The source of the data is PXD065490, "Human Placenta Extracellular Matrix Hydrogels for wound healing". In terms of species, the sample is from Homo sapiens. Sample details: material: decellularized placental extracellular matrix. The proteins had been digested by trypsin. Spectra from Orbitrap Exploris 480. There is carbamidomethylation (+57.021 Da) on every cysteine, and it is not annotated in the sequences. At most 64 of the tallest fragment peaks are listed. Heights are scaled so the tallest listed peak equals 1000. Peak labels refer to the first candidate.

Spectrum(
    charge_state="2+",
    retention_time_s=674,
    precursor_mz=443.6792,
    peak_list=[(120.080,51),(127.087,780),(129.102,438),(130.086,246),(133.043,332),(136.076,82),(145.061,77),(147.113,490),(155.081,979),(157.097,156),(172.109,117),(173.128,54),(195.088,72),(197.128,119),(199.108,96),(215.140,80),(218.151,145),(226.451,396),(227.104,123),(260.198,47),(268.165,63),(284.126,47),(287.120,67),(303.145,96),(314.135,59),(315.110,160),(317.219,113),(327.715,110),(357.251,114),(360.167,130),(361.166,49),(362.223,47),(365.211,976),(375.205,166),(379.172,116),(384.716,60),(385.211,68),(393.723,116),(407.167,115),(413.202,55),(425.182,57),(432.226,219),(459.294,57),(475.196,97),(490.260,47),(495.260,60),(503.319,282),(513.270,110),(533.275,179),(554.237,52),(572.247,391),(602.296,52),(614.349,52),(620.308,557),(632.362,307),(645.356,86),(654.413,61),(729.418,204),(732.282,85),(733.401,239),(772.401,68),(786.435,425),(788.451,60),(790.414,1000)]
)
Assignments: {"303.145": "y2", "360.167": "y3", "475.196": "y4", "572.247": "y5", "732.282": "y6", "155.081": "b2", "315.110": "b3", "554.237": "y5-H2O", "127.087": "a2", "287.120": "a3", "407.167": "internal-PDGH", "120.080": "imm. F", "133.043": "imm. C(cam)"}
Possible sequences:
* GPCPDGHF (98%)
Modifications: only the fixed ones
Monoisotopic mass: 885.3439 Da
From protein: Basement membrane-specific heparan sulfate proteoglycan core protein (HSPG2, P98160)
Observed mass: 885.344 Da
Specificity: one end was not made by the enzyme